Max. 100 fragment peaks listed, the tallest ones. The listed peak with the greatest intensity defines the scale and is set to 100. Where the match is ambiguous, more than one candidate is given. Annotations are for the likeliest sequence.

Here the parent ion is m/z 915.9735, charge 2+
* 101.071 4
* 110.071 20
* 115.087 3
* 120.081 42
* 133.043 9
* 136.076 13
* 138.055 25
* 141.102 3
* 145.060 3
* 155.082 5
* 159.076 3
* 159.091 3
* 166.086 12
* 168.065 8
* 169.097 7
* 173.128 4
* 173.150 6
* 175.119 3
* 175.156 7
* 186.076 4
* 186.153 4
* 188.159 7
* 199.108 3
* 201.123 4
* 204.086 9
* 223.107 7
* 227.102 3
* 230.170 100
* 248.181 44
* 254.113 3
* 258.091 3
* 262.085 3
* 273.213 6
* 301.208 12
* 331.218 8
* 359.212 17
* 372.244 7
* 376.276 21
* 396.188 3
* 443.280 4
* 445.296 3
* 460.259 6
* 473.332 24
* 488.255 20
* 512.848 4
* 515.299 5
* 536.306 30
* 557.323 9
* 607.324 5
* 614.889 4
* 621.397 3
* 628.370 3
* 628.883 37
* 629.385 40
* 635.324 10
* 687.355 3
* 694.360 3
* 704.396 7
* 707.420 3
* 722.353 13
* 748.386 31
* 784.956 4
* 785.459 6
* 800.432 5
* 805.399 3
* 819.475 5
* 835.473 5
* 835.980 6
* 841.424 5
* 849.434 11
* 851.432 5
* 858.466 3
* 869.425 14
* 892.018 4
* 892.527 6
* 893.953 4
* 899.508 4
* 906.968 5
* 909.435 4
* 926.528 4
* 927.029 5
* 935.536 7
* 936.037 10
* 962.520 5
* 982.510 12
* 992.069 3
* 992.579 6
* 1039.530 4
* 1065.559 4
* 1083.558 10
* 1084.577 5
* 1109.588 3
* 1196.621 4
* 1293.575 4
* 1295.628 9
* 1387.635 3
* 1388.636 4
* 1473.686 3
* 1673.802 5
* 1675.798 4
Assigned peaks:
ion	m/z
y1	376.276
y2	536.306
y4	748.386
y5	849.434
y6	962.520
y7	1109.588
y8	1196.621
b1	359.212
b2	488.255
b3	635.324
b4	722.353
b5	869.425
b6	982.510
b7	1083.558
b9	1295.628
a1	331.218
a2	460.259
a3	607.324
a4	694.360
a5	841.424
parent-18(2+)	906.968
imm(F)	120.081
imm(C(cam))	133.043
whole tag	230.170
Likeliest peptide: (tmt)-EEFSFLTPDC(cam)K(tmt), probability 99%
Mods: a TMT 6/10/11-plex tag on the N-terminus, carbamidomethylation on C10 and a TMT 6/10/11-plex tag on K11
Molecular formula: C77[13C]8H129N15[15N]2O25S
Precursor mass error: +2.7 ppm
Matched intensity: 42%
Measured neutral mass: 1829.932 Da

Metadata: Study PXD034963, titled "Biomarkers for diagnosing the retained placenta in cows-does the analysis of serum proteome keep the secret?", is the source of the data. Derived from Bos taurus. The study asked whether the serum proteome of dairy cows reveals biomarkers of retained placenta. Serum collected 12-24 h after calving from 9 cows with retained placenta and 6 with physiologic puerperium was compared by TMT-labelled LC-MS/MS, with each run holding five samples plus a pooled internal standard. For digestion, trypsin was used. The mass spectrometer was Q Exactive.